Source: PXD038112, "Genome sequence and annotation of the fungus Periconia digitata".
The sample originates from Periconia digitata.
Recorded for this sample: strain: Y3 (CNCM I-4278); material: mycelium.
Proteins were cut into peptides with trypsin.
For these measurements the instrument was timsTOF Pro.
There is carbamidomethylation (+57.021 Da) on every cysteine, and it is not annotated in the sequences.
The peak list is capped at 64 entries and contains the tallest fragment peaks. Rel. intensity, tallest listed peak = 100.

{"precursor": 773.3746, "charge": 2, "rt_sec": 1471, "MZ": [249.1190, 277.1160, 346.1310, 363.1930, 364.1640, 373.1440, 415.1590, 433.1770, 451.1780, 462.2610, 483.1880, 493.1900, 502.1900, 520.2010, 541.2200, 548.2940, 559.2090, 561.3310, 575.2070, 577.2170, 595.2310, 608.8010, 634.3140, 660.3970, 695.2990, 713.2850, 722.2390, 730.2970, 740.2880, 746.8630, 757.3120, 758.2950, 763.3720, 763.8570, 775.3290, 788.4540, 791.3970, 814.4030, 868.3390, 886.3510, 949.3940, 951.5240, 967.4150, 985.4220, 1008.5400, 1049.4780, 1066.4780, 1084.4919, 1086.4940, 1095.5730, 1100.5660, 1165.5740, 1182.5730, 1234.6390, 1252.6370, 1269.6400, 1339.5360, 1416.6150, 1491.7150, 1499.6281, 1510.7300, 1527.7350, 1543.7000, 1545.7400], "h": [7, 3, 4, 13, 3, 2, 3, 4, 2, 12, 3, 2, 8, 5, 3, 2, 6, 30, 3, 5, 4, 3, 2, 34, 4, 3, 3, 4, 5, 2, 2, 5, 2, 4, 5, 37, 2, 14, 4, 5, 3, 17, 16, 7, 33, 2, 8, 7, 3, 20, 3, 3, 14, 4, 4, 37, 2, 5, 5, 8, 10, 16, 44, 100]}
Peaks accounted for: 363.19 = y3 +TSR, 462.26 = y4 +V, 561.33 = y5 +V, 660.40 = y6 +V, 788.45 = y7 +Q, 951.52 = y8 +Y, 1008.54 = y9 +G, 1095.57 = y10 +S, 548.29 = y10 2+, 1269.64 = y12 +SS, 277.12 = b2 +EF, 451.18 = b4 +SS, 595.23 = b6 +SG, 758.30 = b7 +Y, 886.35 = b8 +Q, 985.42 = b9 +V, 1084.49 = b10 +V, 1165.57 = y11-NH3, 346.13 = b3-H2O, 433.18 = b4-H2O, 520.20 = b5-H2O, 577.22 = b6-H2O, 740.29 = b7-H2O, 868.34 = b8-H2O, 967.42 = b9-H2O, 1066.48 = b10-H2O, 249.12 = a2, 730.30 = a7, 1545.74 = prec
Likeliest peptide: EFSSSGYQVVVTSR
Probability correct: 0.99
PTMs: none; Chemical formula: C67H104N18O24; Explained intensity: 68%; Bond coverage: 9 of 13; Organism: Periconia digitata; Order not fixed by the main ion series: E1-F2, T12-R14